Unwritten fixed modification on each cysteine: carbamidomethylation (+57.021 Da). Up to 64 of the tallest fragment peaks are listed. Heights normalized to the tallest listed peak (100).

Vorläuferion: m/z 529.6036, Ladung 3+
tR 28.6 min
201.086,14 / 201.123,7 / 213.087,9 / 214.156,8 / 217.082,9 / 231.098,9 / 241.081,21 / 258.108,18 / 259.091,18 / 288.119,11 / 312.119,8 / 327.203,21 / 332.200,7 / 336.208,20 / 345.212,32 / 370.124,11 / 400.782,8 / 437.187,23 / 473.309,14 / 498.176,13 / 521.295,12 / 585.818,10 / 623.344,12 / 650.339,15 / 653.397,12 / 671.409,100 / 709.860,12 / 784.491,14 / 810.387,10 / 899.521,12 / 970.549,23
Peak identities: y6 = 671.41, y3 = 345.21, y9 = 970.55, y3-H2O = 327.20, internal EE-H2O = 241.08, y6++ = 336.21, internal EE = 259.09, internal AAD = 258.11, y12++ = 650.34, internal AE = 201.09, y7 = 784.49, y4 = 473.31, y10++ = 521.30, y8 = 899.52, y6-H2O = 653.40, b3 = 288.12, y11++ = 585.82, internal EE-CO = 231.10
Best candidate: SAEEEAADLPTKPTK
Posterior probability: 99%
Alternatives: nothing close
Chemical formula: C67H111N17O27
Calculated mass: 1585.7835 Da
Mass error: +3.4 ppm

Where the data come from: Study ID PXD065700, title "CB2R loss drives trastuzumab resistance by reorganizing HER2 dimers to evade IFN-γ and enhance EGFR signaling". Origin (species): Homo sapiens. Cell lysis in GST buffer, co-immunoprecipitation (G-Sepharose or anti-HA beads), SDS-PAGE, in-gel trypsin digestion; nano Easy-nLC 1000 C18, 102-min gradient, Q Exactive DDA top 15; Mascot/Proteome Discoverer search. The sample: strain: HEK293T; material: cells; genotype: HER2 and HA-CB2R overexpression. Digestion protease: trypsin. Instrument: Q Exactive, HCD.